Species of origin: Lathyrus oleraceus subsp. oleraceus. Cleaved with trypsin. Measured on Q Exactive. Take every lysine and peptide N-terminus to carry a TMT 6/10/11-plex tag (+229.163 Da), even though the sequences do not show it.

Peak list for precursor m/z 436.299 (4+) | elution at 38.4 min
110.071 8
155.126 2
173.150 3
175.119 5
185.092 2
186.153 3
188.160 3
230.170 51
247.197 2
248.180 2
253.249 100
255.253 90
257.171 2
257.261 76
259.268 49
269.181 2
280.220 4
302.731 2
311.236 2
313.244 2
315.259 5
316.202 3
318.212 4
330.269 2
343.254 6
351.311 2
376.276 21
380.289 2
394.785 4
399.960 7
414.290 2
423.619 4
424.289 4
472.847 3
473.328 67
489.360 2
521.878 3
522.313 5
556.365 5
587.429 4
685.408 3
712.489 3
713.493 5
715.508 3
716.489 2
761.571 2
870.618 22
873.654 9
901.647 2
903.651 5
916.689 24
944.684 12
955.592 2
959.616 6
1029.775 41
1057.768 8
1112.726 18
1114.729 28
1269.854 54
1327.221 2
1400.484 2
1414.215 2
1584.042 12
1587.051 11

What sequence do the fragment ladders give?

The 4+ precursor ion, m/z 436.299, has neutral mass 1741.167 Da.

y ions in order from the C-terminus, measured from water plus a proton (19.018):
y1 376.276: +357.258 = K(+229.16)
y2 473.328: +97.052 = P
y4 685.408: +212.080 = possibly D + P (order not shown)
From the final y ion to the whole peptide (MH+): 1056.77 = residues left unassigned

b ions in order from the N-terminus, measured from a proton (1.007):
b1 587.429: +586.422 = K(+229.16) with the terminal +229.16
b2 944.684: +357.255 = K(+229.16)
b3 1057.768: +113.084 = L/I
b5 1269.854: +212.086 = possibly D + P (order not shown)
Step from the last b ion to MH+ less water: 454.31 = possibly K(+229.16) + P (order not shown)

Reading, N- to C-terminus: KKL(212.086 Da)PK (unresolved stretches are given as masses). Leu and Ile weigh the same, so both are written L.

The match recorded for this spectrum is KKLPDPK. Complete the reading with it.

The gap of 212.086 is PD, calculated 212.080.
The peptide's calculated mass is 1741.164 Da.

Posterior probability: 98%
Ions assigned: 230.170: tag ion | 376.276: y1 | 472.847: b2^2 | 473.328: y2 | 587.429: b1 | 685.408: y4 | 916.689: a2 | 944.684: b2 | 1029.775: a3 | 1057.768: b3 | 1269.854: b5